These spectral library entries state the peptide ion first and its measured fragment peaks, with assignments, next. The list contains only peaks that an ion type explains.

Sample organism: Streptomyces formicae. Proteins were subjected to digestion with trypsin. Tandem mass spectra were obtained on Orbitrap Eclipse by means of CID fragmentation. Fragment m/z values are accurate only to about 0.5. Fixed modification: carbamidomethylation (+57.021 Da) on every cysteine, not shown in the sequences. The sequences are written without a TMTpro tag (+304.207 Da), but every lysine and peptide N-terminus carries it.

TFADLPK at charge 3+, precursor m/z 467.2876
274.72 100 y2^2
331.21 5 y3^2
370.20 6 b4^2
417.75 28 b5-H2O^2
426.75 59 b5^2
434.25 2 y1-NH3
451.34 14 y1
452.24 3 y1 isotope
548.36 68 y2
549.35 10 y2 isotope
739.38 32 b4
740.37 7 b4 isotope
834.45 5 b5-H2O
852.48 37 b5
853.43 11 b5 isotope
Probability correct: 0.85

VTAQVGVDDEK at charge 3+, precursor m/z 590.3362
402.22 19 b5^2
404.29 5 b1
430.79 67 b6^2
451.33 79 y1
452.28 10 y1 isotope
455.23 9 y5^2
480.27 100 b7^2
483.71 16 y6^2
533.27 14 y7^2
537.79 13 b8^2
562.40 4 y2-H2O
576.31 6 b3
580.31 24 y2
659.80 37 b10^2
695.38 25 y3
696.31 4 y3 isotope
704.43 28 b4
705.39 7 b4 isotope
792.41 14 y4-H2O
803.47 34 b5
804.40 8 b5 isotope
810.40 47 y4
811.39 10 y4 isotope
860.55 20 b6
861.43 5 b6 isotope
959.60 10 b7
966.50 5 y6
Probability correct: 0.99